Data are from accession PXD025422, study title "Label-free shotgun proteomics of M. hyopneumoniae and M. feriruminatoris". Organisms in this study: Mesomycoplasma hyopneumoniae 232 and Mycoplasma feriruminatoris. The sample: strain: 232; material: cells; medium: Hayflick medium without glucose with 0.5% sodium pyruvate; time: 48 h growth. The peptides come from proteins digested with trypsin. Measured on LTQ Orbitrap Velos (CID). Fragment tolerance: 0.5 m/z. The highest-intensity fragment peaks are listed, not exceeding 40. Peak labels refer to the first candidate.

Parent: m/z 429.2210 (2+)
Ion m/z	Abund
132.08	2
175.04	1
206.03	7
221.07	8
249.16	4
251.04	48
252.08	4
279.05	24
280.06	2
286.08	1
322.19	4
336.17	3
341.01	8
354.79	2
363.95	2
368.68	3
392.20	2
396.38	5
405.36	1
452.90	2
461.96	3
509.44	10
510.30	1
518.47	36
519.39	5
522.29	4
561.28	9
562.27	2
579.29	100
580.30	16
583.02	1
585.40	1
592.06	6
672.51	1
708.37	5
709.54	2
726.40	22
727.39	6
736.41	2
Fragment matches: 251.04 [a2]; 279.05 [b2]; 322.19 [y2]; 336.17 [b3]; 522.29 [y4]; 561.28 [y5-18]; 579.29 [y5]; 580.30 [y5 iso1]; 708.37 [y6-18]; 709.54 [y6-18 iso1]; 726.40 [y6]; 727.39 [y6 iso1]
Sequences that fit:
1. MFGTVFR (prob. 99%)
Mods: none
Theoretical neutral mass: 856.4265 Da
Precursor error: +1.1 ppm
Explained intensity: 66%
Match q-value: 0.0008
Protein match: Transcriptional regulator MraZ (mraZ, Q600Q0)
Taxon: Mesomycoplasma hyopneumoniae
Precursor neutral mass: 856.427 Da